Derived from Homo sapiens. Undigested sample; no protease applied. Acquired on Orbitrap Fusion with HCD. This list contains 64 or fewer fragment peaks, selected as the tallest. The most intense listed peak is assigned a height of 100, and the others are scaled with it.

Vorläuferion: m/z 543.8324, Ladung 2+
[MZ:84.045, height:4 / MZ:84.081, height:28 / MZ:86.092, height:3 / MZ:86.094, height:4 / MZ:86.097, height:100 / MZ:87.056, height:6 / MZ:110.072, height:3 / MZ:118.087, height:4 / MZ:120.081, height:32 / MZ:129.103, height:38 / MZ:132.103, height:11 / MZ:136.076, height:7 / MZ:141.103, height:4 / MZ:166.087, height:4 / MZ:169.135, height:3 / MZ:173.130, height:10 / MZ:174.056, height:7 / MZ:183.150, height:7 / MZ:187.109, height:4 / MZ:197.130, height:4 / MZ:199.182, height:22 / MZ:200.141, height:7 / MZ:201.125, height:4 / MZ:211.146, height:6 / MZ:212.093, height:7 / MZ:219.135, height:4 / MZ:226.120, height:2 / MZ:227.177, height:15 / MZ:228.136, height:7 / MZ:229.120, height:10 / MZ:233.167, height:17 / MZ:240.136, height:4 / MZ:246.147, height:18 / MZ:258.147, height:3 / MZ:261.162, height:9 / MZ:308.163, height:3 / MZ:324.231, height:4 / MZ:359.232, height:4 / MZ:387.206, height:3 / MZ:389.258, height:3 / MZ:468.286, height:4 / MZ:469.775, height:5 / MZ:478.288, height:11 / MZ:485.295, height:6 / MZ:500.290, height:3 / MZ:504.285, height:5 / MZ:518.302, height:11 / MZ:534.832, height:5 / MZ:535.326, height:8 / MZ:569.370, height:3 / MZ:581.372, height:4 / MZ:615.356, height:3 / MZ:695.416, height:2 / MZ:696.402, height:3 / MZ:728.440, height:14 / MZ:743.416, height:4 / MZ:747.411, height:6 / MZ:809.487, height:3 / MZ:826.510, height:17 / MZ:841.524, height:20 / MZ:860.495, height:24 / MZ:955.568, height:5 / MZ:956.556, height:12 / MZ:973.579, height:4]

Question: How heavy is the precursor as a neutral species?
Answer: 1085.650 Da; that is (m/z − 1.00728) times 2.

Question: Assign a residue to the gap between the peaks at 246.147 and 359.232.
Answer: They sit 113.085 apart, and that matches leucine or isoleucine (L/I) (residue mass 113.084).

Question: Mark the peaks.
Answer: 132.10 y1 +I, 246.15 y2 +N, 359.23 y3 +L, 569.37 y5 +PI, 826.51 y7 +KE, 261.16 b2 +FL, 389.26 b3 +K, 518.30 b4 +E, 615.36 b5 +P, 728.44 b6 +I, 841.52 b7 +L, 955.57 b8 +N, 478.29 b8 2+, 228.14 y2-H2O, 229.12 y2-NH3, 809.49 y7-NH3, 500.29 b4-H2O, 469.78 b8-NH3 2+, 233.17 a2, 534.83 parent-H2O 2+, 535.33 parent-NH3 2+, 183.15 int. PI-CO, 199.18 int. IL-CO, 211.15 int. PI, 227.18 int. IL, 240.14 int. KE-H2O, 258.15 int. KE, 324.23 int. PIL, 468.29 int. LKEP, 84.05 imm. E-H2O, 84.08 imm. K-NH3, 86.10 imm. L/I, 87.06 imm. N, 120.08 imm. F

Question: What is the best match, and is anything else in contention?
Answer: {"FLKEPILNI": "secure"}

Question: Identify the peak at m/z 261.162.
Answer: Peak m/z 261.162 -> b2: the first 2 residues (FL), charge 1+.

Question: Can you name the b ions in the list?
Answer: b2, b3, b4, b5, b6, b7 and b8.

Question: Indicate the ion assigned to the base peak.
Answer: m/z 86.097 represents imm. L/I, namely the immonium ion of leucine or isoleucine.

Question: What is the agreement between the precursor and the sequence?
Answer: The calculated m/z comes out at 543.8315, for an error of +1.6 ppm.